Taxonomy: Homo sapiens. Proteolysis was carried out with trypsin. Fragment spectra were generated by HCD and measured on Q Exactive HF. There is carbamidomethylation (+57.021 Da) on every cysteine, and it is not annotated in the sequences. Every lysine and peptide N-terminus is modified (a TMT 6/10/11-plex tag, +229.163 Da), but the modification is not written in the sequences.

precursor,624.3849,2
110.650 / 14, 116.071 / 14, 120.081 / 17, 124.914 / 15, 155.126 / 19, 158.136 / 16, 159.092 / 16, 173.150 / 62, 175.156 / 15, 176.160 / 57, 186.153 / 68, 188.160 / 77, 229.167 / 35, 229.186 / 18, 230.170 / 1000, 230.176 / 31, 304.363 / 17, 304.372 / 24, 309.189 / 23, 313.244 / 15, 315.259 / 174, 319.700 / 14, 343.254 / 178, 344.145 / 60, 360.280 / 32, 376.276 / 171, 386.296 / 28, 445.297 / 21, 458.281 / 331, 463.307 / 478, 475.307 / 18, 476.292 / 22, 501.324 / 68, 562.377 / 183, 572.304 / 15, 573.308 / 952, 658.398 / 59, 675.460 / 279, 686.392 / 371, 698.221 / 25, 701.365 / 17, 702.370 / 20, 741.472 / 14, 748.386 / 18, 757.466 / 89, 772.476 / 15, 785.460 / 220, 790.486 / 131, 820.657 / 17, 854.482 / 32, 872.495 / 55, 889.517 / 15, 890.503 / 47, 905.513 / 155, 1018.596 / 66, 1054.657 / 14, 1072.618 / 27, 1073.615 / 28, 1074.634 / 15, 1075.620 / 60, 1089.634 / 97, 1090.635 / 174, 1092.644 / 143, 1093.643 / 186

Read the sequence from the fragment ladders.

Taking the precursor at m/z 624.3849 with its charge of 2+, we get a neutral mass of 1246.755 Da.

In the y series, reading runs from the C-terminus and begins at water plus a proton (19.018):
y1 376.276: +357.258 = K(+229.16)
y2 463.307: +87.031 = S
y3 562.377: +99.070 = V
y4 675.460: +113.083 = L/I
y5 790.486: +115.026 = D
y6 905.513: +115.027 = D
Subtract the last y ion from the whole peptide (MH+): 342.25 = L/I with the terminal +229.16

b ladder, read from the N-terminal end, beginning with a proton (1.007):
b1 343.254: +342.247 = L/I with the terminal +229.16
b2 458.281: +115.027 = D
b3 573.308: +115.027 = D
b4 686.392: +113.084 = L/I
b5 785.460: +99.068 = V
b6 872.495: +87.035 = S
Beyond the last b ion, up to the whole peptide (MH+, less water): 357.26 = K(+229.16)

Calculated mass 1246.754 Da; matched peptide LDDLVSK. Note that the steps do not separate L from I.

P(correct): 99%
Peak identities: 230.170 intact tag | 315.259 a1+ | 343.254 b1+ | 344.145 internal-DDL | 376.276 y1+ | 445.297 y2-H2O+ | 458.281 b2+ | 463.307 y2+ | 562.377 y3+ | 573.308 b3+ | 658.398 a4+ | 675.460 y4+ | 686.392 b4+ | 757.466 a5+ | 772.476 y5-H2O+ | 785.460 b5+ | 790.486 y5+ | 854.482 b6-H2O+ | 872.495 b6+ | 905.513 y6+